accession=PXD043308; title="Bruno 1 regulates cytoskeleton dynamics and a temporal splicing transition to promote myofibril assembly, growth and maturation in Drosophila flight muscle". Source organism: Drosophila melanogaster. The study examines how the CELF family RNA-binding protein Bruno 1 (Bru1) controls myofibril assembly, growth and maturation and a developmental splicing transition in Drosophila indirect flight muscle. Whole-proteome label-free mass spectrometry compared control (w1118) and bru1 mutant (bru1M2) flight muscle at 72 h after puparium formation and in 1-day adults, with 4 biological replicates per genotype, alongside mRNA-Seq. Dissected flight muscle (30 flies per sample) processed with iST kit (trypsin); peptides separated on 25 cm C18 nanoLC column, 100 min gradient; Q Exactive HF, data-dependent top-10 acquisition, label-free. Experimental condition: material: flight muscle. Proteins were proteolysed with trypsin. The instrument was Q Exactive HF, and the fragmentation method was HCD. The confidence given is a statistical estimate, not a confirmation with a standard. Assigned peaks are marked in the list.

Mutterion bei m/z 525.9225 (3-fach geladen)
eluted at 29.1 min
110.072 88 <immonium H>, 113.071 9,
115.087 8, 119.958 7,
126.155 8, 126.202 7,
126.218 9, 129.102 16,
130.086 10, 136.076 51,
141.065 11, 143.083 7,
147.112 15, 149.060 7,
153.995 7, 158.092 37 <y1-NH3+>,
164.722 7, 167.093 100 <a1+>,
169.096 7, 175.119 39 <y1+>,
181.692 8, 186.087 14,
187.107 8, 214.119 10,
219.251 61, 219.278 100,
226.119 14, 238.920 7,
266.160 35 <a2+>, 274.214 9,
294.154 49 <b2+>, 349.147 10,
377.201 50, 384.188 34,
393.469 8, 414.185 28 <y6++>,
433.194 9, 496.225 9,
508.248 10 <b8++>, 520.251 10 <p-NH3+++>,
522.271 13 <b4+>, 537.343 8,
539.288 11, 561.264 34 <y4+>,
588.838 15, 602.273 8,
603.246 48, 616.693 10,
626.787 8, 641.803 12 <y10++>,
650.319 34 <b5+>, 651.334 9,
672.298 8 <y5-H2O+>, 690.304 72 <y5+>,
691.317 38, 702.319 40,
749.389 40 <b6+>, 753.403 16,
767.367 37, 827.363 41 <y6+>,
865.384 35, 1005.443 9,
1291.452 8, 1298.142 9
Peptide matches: {"H[+57.0215]VVEQVHEEQER": "fair"}